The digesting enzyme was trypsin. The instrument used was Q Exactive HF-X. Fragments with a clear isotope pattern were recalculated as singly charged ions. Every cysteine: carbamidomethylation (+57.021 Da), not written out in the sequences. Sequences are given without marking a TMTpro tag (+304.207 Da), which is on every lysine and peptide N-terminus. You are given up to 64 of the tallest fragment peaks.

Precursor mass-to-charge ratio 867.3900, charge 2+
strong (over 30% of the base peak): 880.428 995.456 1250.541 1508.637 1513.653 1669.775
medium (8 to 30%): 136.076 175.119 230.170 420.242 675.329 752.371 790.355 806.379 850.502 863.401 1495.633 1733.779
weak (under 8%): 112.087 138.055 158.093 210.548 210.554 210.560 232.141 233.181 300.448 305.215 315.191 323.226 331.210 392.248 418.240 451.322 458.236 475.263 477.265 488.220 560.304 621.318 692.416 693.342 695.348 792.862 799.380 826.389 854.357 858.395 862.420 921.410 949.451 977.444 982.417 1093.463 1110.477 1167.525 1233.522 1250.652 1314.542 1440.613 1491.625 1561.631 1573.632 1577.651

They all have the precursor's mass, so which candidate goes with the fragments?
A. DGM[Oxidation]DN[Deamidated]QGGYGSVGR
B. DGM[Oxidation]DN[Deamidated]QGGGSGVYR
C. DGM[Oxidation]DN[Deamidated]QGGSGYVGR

A, peptide DGM[Oxidation]DN[Deamidated]QGGYGSVGR.

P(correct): 99%
Peak identities: {"175.119": "y1", "232.141": "y2", "331.210": "y3", "418.240": "y4", "475.263": "y5", "695.348": "y7", "752.371": "y8", "880.428": "y9", "995.456": "y10", "1110.477": "y11", "1314.542": "y13", "420.242": "b1", "477.265": "b2", "854.357": "b5", "982.417": "b6", "158.093": "y1-NH3", "458.236": "y5-NH3", "862.420": "y9-H2O", "863.401": "y9-NH3", "977.444": "y10-H2O", "1093.463": "y11-NH3", "1250.541": "y13-CH4SO", "560.304": "b3-CH4SO", "675.329": "b4-CH4SO", "790.355": "b5-CH4SO", "392.248": "a1", "1733.779": "p", "112.087": "imm. R-NH3", "136.076": "imm. Y", "305.215": "whole tag"}